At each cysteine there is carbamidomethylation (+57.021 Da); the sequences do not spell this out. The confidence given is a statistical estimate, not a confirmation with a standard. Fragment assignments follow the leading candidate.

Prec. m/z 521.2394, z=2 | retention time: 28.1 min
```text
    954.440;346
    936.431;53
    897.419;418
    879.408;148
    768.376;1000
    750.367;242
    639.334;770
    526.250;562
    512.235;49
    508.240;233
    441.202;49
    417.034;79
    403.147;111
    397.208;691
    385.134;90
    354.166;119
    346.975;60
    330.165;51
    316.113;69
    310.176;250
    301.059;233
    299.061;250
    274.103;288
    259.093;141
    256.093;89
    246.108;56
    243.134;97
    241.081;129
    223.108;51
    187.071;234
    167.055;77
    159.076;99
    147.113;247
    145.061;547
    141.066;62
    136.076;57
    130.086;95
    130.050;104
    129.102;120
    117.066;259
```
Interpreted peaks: y1 at 147.113, y2 at 310.176, y3 at 397.208, y4 at 526.250, y5 at 639.334, y6 at 768.376, y7 at 897.419, y8 at 954.440, b2 at 145.061, b3 at 274.103, b4 at 403.147, y1-H2O at 129.102, y1-NH3 at 130.086, y4-H2O at 508.240, y6-H2O at 750.367, y7-H2O at 879.408, y8-H2O at 936.431, b3-H2O at 256.093, b4-H2O at 385.134, a2 at 117.066, a3 at 246.108, p-H2O 2+ at 512.235, int GE-CO at 159.076, int GE at 187.071, int EE-H2O at 241.081, int EL at 243.134, int EE at 259.093, int GEE at 316.113, int LES at 330.165, imm Y at 136.076
Ranking:
1) SGEELESYK: 0.99
Modifications: none
Elemental formula: C44H68N10O19
Calculated mass: 1040.4662 Da
Mass error: -1.9 ppm
Intensity explained: 87%
Bonds covered: 8 of 8
Measured neutral mass: 1040.464 Da
Order taken from the database: none

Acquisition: Species of origin: Homo sapiens. MS/MS fragmentation: HCD.